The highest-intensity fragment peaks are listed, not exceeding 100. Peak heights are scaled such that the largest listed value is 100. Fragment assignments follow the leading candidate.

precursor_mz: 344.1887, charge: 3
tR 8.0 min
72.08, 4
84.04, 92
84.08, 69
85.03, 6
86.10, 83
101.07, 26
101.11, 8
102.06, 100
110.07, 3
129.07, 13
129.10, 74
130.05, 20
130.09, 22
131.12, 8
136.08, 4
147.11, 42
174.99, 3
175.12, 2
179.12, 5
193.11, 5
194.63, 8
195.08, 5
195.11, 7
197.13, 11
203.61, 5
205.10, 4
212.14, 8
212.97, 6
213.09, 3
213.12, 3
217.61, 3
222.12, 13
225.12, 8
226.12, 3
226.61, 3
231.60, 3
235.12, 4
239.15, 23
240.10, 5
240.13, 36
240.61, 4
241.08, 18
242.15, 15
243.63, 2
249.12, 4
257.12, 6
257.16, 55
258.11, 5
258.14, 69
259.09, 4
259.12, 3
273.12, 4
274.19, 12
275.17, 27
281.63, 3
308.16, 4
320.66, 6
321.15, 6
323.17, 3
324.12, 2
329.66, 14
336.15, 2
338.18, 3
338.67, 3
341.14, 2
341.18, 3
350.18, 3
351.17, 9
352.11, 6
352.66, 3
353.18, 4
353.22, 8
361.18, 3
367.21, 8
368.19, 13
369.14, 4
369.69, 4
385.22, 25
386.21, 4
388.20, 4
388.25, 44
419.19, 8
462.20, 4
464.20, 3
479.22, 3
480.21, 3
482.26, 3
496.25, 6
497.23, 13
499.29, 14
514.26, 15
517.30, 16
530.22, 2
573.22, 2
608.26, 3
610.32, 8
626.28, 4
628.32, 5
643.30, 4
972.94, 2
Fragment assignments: imm. E-H2O = 84.04 | imm. K-NH3 = 84.08 | imm. L/I = 86.10 | imm. Q = 101.07 | a(1) = 101.11 | imm. E = 102.06 | y(1)-H2O = 129.10 | y(1)-NH3 = 130.09 | y(1) = 147.11 | b(3)++ = 193.11 | y(3)++ = 194.63 | b(2)-H2O = 239.15 | b(2)-NH3 = 240.13 | EE-H2O internal = 241.08 | LQ internal = 242.15 | b(4)-NH3++ = 249.12 | QQ internal = 257.12 | b(2) = 257.16 | y(2)-NH3 = 258.14 | EE internal = 259.09 | y(2) = 275.17 | b(3)-H2O = 367.21 | b(3)-NH3 = 368.19 | b(6)-H2O++ = 369.69 | b(3) = 385.22 | y(3) = 388.25 | b(4)-H2O = 496.25 | b(4)-NH3 = 497.23 | y(4)-H2O = 499.29 | b(4) = 514.26 | y(4) = 517.30 | b(5)-NH3 = 626.28 | b(5) = 643.30
Best match: KQQEELQK
Match probability: 99%
Mods: none
Molecular formula: C43H75N13O16
Calculated mass: 1029.5455 Da
Share of listed intensity explained: 74%
Bond coverage: 6 of 7
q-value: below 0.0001
Precursor neutral mass: 1029.544 Da
Order taken from the database: K1-Q2

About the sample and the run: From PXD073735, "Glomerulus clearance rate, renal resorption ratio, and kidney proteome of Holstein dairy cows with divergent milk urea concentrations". Sampled organism(s): Bos taurus. Experimental condition: strain: German Holstein; material: kidney cortex and medulla; medium: total mixed ration, 15% crude protein. Digestion protease: trypsin. Recorded on Q Exactive HF.